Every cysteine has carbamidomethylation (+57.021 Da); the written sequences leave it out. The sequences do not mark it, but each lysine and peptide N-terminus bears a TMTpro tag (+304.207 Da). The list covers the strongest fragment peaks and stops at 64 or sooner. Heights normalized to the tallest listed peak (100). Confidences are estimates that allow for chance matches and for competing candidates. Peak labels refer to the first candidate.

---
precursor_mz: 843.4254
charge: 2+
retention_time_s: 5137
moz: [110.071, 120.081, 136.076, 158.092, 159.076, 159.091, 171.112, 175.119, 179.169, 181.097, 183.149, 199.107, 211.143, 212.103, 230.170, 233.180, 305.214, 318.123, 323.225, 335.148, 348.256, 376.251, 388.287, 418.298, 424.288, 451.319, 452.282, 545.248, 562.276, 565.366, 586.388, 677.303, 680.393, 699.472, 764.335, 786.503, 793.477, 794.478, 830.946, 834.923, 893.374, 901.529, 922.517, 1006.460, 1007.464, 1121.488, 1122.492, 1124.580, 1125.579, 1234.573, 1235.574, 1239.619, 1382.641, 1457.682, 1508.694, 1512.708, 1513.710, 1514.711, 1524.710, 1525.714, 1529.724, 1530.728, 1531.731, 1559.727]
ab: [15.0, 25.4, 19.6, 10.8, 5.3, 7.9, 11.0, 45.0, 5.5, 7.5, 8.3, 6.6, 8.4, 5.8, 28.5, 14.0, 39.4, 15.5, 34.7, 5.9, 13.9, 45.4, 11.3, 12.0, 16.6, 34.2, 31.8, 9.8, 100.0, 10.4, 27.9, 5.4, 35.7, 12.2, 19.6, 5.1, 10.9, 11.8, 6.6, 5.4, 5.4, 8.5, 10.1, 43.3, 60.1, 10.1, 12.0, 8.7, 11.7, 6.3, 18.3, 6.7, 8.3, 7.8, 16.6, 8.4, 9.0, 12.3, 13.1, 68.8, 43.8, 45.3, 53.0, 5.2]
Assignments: 175.119 is y1 +R, 335.148 is y2 +C, 562.276 is y4 +NL, 677.303 is y5 +D, 764.335 is y6 +S, 893.374 is y7 +E, 1006.460 is y8 +L, 1121.488 is y9 +D, 1234.573 is y10 +I, 452.282 is b1 +F, 565.366 is b2 +I, 680.393 is b3 +D, 793.477 is b4 +L, 922.517 is b5 +E, 1124.580 is b7 +SD, 158.092 is y1-NH3, 318.123 is y2-NH3, 545.248 is y4-NH3, 424.288 is a1, 120.081 is immonium F, 305.214 is whole tag, 1122.492 is y9 iso1, 1125.579 is b7 iso1
Top hit: FIDLESDNLCR
Match confidence: confident
Lower-ranked matches: none in contention
Theoretical neutral mass: 1684.8415 Da
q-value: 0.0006
From protein: Procollagen C-endopeptidase enhancer 2 (PCOLCE2, Q9UKZ9)
Location: 77-87
Taxon: Homo sapiens
Neutral mass: 1684.836 Da
Order not fixed by the main ion series: N8-L9

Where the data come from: The sample was taken from Homo sapiens. The peptides result from digestion with trypsin. Spectra were recorded on Orbitrap Exploris 480 using HCD fragmentation.